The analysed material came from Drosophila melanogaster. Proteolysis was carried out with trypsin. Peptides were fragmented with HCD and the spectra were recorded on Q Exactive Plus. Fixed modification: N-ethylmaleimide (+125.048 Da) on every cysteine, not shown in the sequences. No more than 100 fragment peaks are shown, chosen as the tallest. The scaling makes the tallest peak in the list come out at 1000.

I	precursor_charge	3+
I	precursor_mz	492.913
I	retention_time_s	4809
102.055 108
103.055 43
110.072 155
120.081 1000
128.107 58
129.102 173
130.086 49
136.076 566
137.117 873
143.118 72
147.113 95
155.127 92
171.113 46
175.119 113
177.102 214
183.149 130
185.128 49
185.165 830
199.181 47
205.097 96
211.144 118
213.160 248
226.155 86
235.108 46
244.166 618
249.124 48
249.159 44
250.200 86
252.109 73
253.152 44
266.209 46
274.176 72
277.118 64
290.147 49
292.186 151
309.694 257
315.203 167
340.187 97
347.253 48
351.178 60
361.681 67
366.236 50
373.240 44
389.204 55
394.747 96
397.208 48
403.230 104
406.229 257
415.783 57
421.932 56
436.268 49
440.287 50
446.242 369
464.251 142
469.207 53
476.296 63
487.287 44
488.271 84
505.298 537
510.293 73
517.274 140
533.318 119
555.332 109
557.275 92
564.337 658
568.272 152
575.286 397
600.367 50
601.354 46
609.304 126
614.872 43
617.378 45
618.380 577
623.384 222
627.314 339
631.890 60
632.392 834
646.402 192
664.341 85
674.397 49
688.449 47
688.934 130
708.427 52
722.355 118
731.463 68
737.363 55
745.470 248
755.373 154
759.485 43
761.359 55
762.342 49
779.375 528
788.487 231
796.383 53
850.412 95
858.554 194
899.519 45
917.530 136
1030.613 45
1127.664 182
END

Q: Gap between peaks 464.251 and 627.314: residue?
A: The difference is 163.063, which corresponds to tyrosine (Y), residue mass 163.063.

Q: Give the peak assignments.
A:
102.055,imm(E)
120.081,imm(F)
129.102,y(1)-H2O
130.086,y(1)-NH3
136.076,imm(Y)
147.113,y(1)
226.155,y(2)-H2O
244.166,y(2)
315.203,y(3)
361.681,y(6)++
446.242,y(4)
464.251,b(4)
469.207,internal FSYA
557.275,y(5)-H2O
575.286,y(5)
609.304,b(5)-H2O
627.314,b(5)
722.355,y(6)
737.363,b(7)-H2O
755.373,b(7)
761.359,y(7)-H2O
762.342,y(7)-NH3
779.375,y(7)
850.412,y(8)

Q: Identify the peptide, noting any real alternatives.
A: KTFSYAGFEMAPK - almost certain